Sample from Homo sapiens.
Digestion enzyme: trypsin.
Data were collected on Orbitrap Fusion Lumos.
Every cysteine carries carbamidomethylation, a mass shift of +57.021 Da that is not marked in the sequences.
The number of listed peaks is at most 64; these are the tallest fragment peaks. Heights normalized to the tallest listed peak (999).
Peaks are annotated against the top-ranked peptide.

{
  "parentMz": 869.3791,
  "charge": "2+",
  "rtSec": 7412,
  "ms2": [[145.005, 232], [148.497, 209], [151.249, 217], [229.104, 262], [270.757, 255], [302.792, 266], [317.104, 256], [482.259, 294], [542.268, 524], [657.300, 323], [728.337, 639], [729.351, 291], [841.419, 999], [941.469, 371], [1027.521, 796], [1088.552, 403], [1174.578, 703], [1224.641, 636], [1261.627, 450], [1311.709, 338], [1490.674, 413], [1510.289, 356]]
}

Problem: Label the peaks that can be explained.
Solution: y4 at 542.27 | y5 +D at 657.30 | y6 +A at 728.34 | y7 +I at 841.42 | y9 +SV at 1027.52 | y10 +F at 1174.58 | y11 +S at 1261.63 | y13 +ND at 1490.67

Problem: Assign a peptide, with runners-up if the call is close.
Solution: CSNDSFSVIADYFGR, 99%

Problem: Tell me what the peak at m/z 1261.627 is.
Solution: The ion y11 accounts for m/z 1261.627: the last 11 residues (SFSVIADYFGR), charge 1+.

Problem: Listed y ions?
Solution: y4, y5, y6, y7, y9, y10, y11 and y13.

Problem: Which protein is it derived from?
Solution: Vacuolar protein sorting-associated protein 11 homolog (VPS11, Q9H270), residues 890 to 904.

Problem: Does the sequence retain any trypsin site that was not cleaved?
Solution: None present.